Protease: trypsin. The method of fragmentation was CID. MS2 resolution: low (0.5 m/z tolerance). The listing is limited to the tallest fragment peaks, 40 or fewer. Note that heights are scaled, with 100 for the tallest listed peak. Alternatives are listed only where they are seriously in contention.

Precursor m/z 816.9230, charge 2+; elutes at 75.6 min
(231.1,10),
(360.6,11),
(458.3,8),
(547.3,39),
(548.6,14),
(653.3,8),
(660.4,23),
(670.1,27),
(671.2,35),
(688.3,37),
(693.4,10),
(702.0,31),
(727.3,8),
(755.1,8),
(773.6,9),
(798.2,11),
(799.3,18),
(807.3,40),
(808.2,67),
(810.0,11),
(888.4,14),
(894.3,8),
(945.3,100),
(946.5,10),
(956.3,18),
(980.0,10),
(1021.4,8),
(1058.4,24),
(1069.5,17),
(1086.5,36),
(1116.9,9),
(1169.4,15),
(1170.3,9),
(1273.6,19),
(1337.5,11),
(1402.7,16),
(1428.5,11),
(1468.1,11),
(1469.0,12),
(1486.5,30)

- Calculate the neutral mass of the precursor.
  The expression (m/z − 1.00728) × 2 evaluates to 1631.831 Da.

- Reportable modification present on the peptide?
  No modifications to list.

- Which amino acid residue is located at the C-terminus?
  K (lysine).

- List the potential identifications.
  TEETNLGDLITDAIK, confident

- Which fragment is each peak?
  231.1 b2+
547.3 y5+
660.4 y6+
670.1 b6-H2O+
671.2 b6-NH3+
688.3 b6+
702.0 y13++
727.3 b7-H2O+
808.2 precursor-H2O++
888.4 y8+
945.3 y9+
946.5 y9+ isotope
956.3 b9-NH3+
1058.4 y10+ or a10+
1069.5 b10-NH3+
1086.5 b10+
1169.4 b11-H2O+
1170.3 b11-H2O+ isotope
1273.6 y12+
1402.7 y13+
1486.5 b14+

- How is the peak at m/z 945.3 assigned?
  The ion y9+ gives the peak at m/z 945.3; it corresponds to the last 9 residues (GDLITDAIK), charge 1+.